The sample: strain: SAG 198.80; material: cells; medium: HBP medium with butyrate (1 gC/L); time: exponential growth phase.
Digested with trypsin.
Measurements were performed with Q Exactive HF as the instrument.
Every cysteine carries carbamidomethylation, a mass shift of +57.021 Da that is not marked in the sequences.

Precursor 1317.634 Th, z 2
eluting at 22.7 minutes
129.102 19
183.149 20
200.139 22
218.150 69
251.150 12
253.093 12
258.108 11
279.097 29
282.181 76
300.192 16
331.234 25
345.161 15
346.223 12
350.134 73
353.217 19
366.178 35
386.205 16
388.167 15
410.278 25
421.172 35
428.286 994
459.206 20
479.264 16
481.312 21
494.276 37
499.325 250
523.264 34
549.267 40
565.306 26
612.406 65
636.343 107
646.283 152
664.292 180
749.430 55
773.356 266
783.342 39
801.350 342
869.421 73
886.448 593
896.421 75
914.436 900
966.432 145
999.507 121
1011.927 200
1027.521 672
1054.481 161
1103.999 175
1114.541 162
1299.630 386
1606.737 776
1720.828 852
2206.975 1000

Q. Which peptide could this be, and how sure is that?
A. {"YDAAKDHIISNASCTTNCLAPLAK": 0.99}

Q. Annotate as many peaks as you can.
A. 129.10: y_1-H2O | 200.14: y_2-H2O | 218.15: y_2 | 251.15: int. HI | 253.09: int. DH | 258.11: int. DAA | 279.10: b_2 | 282.18: int. LAP | 331.23: y_3 | 345.16: int. CLA | 350.13: b_3 | 353.22: int. APLA | 366.18: int. DHI | 386.21: int. DAAK | 388.17: int. NCL | 410.28: y_4-H2O | 421.17: b_4 | 428.29: y_4 | 479.26: int. DHII | 499.33: y_5 | 549.27: b_5 | 612.41: y_6 | 646.28: b_6-H2O | 664.29: b_6 | 773.36: a_7 | 783.34: b_7-H2O | 801.35: b_7 | 896.42: b_8-H2O | 914.44: b_8 | 1011.93: b_18 2+ | 1027.52: b_9 | 1104.00: b_20 2+ | 1114.54: b_10 | 1299.63: b_12 | 1720.83: y_16 | 2206.98: b_20